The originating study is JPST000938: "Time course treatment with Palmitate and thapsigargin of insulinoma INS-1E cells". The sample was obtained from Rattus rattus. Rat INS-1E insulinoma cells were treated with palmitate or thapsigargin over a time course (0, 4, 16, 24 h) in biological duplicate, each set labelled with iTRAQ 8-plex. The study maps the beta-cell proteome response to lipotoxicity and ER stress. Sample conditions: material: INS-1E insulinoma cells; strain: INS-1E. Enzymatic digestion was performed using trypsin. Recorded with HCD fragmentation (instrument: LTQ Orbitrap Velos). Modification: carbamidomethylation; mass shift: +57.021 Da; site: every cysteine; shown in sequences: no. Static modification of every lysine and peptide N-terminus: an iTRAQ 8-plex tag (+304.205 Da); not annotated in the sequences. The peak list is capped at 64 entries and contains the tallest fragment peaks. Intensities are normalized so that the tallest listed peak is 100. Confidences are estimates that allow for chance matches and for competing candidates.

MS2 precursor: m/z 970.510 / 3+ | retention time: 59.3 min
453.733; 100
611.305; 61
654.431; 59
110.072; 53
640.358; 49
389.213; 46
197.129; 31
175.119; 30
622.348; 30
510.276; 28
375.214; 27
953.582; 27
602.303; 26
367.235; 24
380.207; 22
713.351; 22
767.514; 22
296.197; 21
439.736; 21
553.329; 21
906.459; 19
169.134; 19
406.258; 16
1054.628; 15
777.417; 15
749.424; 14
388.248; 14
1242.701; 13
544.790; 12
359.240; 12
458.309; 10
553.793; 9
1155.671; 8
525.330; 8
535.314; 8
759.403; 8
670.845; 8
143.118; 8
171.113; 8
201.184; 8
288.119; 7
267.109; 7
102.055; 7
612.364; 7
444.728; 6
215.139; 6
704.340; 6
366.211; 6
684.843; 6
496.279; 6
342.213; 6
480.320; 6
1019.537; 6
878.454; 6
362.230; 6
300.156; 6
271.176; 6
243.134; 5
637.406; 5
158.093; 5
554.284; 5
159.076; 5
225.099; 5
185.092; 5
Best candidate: TFSHELSDFGLESTTGEIPVVAIR (confidence 0.99)
Mods: only the fixed ones | Calculated monoisotopic mass: 2908.5125 Da | Cleavages seen: 19 of 23 | Source protein: Protein disulfide-isomerase A3 (Pdia3, P11598) | Residues: 306-329 | Neutral mass: 2908.508 Da | Stretches of unproven order: L11-E12, G16-E17, P19-V20, A22-I23
Ion assignments:
ion	m/z
imm E	102.055
imm H	110.072
internal GL-28	143.118
y1-17	158.093
internal TG	159.076
internal PV-28	169.134
internal GL	171.113
y1	175.119
internal PV	197.129
internal EL-28	215.139
internal SH	225.099
internal EL	243.134
internal HE	267.109
y2-17	271.176
internal TGE	288.119
internal PVV	296.197
internal GLE	300.156
y3-17	342.213
y3	359.240
internal PVVA	367.235
b4-18^2+	380.207
b4^2+	389.213
b1	406.258
b5-18^2+	444.728
b5^2+	453.733
y4	458.309
internal PVVAI	480.320
b6^2+	510.276
a2	525.330
b2-18	535.314
b7-18^2+	544.790
b2	553.329
b7^2+	553.793
b8-18^2+	602.303
b8^2+	611.305
a3	612.364
b3-18	622.348
y6-17	637.406
b3	640.358
y6	654.431
b9^2+	684.843
b10-18^2+	704.340
b10^2+	713.351
a4	749.424
b4-18	759.403
y7	767.514
b4	777.417
a5	878.454
b5	906.459
y9	953.582
b6	1019.537
y10	1054.628
y11	1155.671
y12	1242.701